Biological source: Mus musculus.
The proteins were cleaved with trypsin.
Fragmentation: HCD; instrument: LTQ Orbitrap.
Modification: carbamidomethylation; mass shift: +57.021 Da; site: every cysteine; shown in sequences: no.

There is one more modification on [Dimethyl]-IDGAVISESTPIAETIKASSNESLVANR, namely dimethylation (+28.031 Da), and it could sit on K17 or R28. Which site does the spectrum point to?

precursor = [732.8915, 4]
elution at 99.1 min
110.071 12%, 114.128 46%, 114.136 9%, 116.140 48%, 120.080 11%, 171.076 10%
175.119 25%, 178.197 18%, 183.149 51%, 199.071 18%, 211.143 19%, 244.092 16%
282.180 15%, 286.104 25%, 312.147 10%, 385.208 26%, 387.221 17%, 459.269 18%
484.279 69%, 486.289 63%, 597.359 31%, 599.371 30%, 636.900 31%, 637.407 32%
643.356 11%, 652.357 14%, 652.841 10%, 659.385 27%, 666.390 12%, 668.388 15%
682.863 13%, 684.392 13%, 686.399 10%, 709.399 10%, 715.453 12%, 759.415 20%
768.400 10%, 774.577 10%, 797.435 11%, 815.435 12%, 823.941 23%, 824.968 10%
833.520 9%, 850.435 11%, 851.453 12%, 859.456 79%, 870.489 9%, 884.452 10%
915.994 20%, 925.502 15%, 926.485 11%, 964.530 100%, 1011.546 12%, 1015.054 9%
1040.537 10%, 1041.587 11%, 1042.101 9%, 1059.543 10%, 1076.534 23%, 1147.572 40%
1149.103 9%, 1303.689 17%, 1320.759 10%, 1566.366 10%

Site: K17. Peptide: [Dimethyl]-IDGAVISESTPIAETIK[Dimethyl]ASSNESLVANR. y1 at 175.119, y6 at 659.385 and y11 at 1147.572: consistent with K17, not with R28.

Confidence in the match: fairly confident
Fragment ions: [(114.13, "a1"), (175.12, "y1"), (183.15, "internal-PI-CO"), (211.14, "internal-PI"), (244.09, "internal-NE"), (282.18, "internal-PIA"), (385.21, "b4"), (459.27, "y4"), (484.28, "b5"), (597.36, "b6"), (643.36, "y18 3+"), (652.36, "y12 2+"), (659.39, "y6"), (666.39, "b7-H2O"), (684.39, "b7"), (759.42, "y14 2+"), (815.44, "y15-NH3 2+"), (823.94, "y15 2+"), (859.46, "y16 2+"), (884.45, "y8-H2O"), (915.99, "y17 2+"), (964.53, "y18 2+"), (1015.05, "y19 2+"), (1076.53, "y10"), (1147.57, "y11"), (1303.69, "y12")]